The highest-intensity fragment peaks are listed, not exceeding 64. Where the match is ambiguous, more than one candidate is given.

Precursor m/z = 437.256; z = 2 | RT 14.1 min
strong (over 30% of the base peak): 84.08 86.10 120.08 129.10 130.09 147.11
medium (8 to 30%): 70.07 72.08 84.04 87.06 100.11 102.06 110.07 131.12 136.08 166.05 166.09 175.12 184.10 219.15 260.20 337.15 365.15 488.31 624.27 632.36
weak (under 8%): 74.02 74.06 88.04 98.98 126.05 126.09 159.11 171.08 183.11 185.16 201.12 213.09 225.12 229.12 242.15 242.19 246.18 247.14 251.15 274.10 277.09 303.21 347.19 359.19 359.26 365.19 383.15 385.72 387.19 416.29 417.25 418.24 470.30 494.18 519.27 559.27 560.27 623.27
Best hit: QLSGEVIK, probability 75%
Peak identities: V immonium = 72.08; E-H2O immonium = 84.04; K-NH3 immonium = 84.08; L/I immonium = 86.10; E immonium = 102.06; y1-H2O = 129.10; y1-NH3 = 130.09; y1 = 147.11; b2-NH3 = 225.12; b2 = 242.15; y2-H2O = 242.19; y2 = 260.20; int SGE = 274.10; y3 = 359.26; int LSGE = 387.19; y4-H2O = 470.30; y4 = 488.31; y6 = 632.36

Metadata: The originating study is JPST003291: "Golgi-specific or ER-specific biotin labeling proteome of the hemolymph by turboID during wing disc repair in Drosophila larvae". The sample was obtained from Drosophila melanogaster. Larval hemolymph was collected; biotinylated proteins were captured on NeutrAvidin beads, trypsin-digested and desalted on SDB tips. Peptides ran on EASY-nLC 1200 with a C18 nano column and Q Exactive in data-dependent mode, with label-free quantification. Sample conditions: material: larval hemolymph; genotype: fat body Mgat2-V5-TurboID (Golgi-targeted); treatment: wing disc ablation. The proteins were cleaved with trypsin. Instrument: Q Exactive; fragmentation: HCD.